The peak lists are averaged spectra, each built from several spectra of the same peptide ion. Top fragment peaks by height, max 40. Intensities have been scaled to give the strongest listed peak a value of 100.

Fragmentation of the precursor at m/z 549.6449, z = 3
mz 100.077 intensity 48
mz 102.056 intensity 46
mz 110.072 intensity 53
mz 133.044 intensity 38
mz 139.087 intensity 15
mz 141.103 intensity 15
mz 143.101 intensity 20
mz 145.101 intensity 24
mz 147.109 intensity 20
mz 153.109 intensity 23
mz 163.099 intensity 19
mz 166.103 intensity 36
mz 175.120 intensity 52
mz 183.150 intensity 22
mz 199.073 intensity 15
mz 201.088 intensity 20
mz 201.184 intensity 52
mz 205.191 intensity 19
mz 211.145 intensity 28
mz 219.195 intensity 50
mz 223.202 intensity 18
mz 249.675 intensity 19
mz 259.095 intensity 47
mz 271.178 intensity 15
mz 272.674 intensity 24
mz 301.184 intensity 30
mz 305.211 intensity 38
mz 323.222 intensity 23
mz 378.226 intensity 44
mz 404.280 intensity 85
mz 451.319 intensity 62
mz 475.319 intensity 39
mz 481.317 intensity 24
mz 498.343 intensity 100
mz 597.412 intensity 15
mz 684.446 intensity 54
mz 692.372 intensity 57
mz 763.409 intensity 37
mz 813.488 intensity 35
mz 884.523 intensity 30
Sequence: (+304.21)-VAC(+57.02)GAAESVPLIR (prob. 99%)
Mods: an iTRAQ 8-plex tag on the N-terminus and carbamidomethylation on C3; Molecular formula: C64[13C]7H123N20[15N]O21S; Monoisotopic mass: 1645.9128 Da; Species: Escherichia coli; Order not fixed by the main ion series: C3-G4, P10-I12
Peak labels:
498.343: y4
404.280: b1
692.372: b4
684.446: y6
175.120: y1
102.056: imm. E
475.319: b2
133.044: imm. C(cam)
305.211: whole tag
763.409: b5
813.488: y7
884.523: y8
481.317: y4-NH3
249.675: y4^2
597.412: y5
271.178: y2-NH3

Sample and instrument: The biological material was derived from Escherichia coli. Fragmentation | HCD.